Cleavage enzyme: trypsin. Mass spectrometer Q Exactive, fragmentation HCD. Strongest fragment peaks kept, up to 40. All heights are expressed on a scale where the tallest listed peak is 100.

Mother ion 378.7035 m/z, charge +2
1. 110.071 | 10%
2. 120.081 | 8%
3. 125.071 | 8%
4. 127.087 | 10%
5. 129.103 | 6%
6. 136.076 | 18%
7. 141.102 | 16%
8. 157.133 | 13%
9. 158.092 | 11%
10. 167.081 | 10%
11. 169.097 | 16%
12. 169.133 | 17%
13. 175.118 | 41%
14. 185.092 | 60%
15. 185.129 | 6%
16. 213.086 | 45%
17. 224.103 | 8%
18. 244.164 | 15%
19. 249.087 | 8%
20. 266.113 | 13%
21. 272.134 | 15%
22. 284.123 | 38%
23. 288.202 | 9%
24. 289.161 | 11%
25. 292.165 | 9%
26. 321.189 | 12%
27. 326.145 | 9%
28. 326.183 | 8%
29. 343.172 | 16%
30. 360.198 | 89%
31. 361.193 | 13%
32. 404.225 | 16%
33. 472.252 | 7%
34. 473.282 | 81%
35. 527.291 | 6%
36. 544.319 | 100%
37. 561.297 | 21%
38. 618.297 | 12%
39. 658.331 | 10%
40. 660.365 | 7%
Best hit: DPAIANR (confidence 99%)
Modified residues: none
Molecular formula: C31H53N11O11
Theoretical neutral mass: 755.3926 Da
Precursor error: -0.2 ppm
Cleavages seen: 6 of 6
Order not fixed by the main ion series: none
Labelled peaks: int(PA-CO) at 141.102, int(AI-CO) at 157.133, y1-NH3 at 158.092, int(PA) at 169.097, y1 at 175.118, a2 at 185.092, int(AI) at 185.129, b2 at 213.086, b3-H2O at 266.113, y2-NH3 at 272.134, b3 at 284.123, y2 at 289.161, y6++ at 321.189, y3-NH3 at 343.172, y3 at 360.198, y4 at 473.282, y5-NH3 at 527.291, y5 at 544.319